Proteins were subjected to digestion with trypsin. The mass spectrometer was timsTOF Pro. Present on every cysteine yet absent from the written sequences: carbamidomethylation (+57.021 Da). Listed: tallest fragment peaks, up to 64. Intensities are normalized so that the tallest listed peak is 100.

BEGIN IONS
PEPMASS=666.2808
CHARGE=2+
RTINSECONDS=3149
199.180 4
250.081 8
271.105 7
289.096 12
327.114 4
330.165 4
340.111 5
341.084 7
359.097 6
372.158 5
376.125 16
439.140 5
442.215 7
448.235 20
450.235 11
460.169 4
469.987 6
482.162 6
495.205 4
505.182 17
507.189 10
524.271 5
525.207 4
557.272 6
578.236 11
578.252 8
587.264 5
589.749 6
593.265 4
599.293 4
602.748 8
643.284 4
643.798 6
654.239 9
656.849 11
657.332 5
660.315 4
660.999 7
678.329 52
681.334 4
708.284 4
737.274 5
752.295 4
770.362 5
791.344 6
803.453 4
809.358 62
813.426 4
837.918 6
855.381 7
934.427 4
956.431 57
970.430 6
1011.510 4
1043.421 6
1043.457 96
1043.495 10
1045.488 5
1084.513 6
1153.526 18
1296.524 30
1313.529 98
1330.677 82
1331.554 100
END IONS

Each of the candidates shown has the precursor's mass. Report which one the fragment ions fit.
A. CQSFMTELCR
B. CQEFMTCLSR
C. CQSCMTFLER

CQSFMTELCR, choice A.

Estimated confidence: 99%
Ions assigned: 289.096 -> b2; 359.097 -> b3-NH3; 376.125 -> b3; 448.235 -> y3; 505.182 -> b4-H2O; 654.239 -> b5; 660.315 -> y5-H2O; 678.329 -> y5; 737.274 -> b6-H2O; 791.344 -> y6-H2O; 809.358 -> y6; 956.431 -> y7; 1043.457 -> y8; 1153.526 -> y9-H2O; 1331.554 -> prec